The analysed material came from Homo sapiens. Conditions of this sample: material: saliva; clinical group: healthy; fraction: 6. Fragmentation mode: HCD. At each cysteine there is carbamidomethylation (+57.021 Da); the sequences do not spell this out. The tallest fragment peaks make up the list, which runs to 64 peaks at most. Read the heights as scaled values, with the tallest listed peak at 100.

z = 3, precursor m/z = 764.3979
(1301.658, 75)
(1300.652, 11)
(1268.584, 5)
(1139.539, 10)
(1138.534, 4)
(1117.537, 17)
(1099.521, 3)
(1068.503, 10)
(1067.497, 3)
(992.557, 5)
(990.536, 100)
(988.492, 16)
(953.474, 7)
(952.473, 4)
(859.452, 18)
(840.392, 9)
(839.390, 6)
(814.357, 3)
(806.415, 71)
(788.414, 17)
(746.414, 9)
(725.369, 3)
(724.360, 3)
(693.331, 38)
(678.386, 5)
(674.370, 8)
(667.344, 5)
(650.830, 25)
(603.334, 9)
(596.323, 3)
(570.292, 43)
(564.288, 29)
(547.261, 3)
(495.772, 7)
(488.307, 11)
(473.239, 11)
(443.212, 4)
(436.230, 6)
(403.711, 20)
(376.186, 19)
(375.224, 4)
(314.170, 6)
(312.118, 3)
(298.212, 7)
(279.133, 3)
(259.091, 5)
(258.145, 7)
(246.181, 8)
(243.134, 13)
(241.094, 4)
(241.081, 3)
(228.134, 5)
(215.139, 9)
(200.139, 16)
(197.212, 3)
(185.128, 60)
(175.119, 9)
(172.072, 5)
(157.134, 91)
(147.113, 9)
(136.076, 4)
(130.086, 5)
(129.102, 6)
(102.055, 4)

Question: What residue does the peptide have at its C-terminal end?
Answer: Lysine, symbol K.

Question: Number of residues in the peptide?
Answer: Length: 20 residues.

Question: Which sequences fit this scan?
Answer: {"(+43.01)-ASYLEKVRALEEANADLEVK": 0.99}

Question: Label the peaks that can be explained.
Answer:
y1+ 147.113
y2+ 246.181
y3+ 375.224
y4+ 488.307
y5+ 603.334
y6+ 674.370
y7+ 788.414
y8+ 859.452
y9+ 988.492
y10+ 1117.537
y12+ 1301.658
b8+ 990.536
b8++ 495.772
y1-H2O+ 129.102
y1-NH3+ 130.086
y10-H2O+ 1099.521
internal ALE 314.170
internal ALEE 443.212
E immonium 102.055
Y immonium 136.076

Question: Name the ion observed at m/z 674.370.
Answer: mz=674.370; ion=y6+; description=the last 6 residues (ADLEVK), charge 1+

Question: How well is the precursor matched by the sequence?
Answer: The deviation from the calculated m/z of 764.4008 is -3.8 ppm.

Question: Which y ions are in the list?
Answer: y1, y2, y3, y4, y5, y6, y7, y8, y9, y10 and y12.

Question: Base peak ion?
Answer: m/z 990.536, ion b8+, the first 8 residues (ASYLEKVR), charge 1+.